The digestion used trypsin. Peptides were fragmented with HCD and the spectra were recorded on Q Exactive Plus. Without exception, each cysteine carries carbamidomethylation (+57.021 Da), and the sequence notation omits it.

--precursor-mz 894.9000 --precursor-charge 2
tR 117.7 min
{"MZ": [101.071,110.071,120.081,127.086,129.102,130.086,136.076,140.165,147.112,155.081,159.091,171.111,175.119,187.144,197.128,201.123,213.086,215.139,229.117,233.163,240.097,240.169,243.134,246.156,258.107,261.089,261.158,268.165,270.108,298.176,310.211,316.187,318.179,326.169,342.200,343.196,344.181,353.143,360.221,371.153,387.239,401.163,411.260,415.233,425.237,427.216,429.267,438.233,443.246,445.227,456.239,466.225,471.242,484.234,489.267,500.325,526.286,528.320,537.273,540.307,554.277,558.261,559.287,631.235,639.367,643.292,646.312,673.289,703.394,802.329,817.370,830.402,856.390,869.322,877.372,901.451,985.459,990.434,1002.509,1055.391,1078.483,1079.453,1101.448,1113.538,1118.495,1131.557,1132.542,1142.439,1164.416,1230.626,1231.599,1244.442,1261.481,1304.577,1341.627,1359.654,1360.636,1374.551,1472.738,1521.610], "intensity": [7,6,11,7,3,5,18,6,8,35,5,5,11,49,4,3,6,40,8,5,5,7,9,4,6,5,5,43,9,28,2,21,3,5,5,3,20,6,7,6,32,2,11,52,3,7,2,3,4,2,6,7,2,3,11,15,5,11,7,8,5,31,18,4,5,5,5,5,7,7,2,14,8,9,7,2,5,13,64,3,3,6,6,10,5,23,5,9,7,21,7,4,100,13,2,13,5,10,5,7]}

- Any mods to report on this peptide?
  No, none to report.

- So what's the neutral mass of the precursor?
  Result 1787.785 Da; calc: (m/z − 1.00728) × 2.

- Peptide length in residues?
  Peptide length = 15 residues.

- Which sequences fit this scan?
  PGIFIPSCDEDGYYR
Confidence in the match: confident, 99%

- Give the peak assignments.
  imm(F)	120.081
a2	127.086
imm(Y)	136.076
b2	155.081
y1	175.119
a3	240.169
b3	268.165
int(IPS)	298.176
int(GIF)	318.179
a4	387.239
b4	415.233
b5	528.320
y4	558.261
y10++	631.235
y5	673.289
y6	802.329
y9	1164.416
y10-NH3	1244.442
y10	1261.481
y11	1374.551
y12	1521.610

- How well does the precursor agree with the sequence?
  Error in ppm: +1.7 (calculated m/z 894.8985).

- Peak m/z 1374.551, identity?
  The ion y11 accounts for m/z 1374.551: the last 11 residues (IPSCDEDGYYR), charge 1+.

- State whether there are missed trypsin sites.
  No site was missed.

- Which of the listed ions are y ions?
  y1, y4, y5, y6, y9, y10, y11 and y12.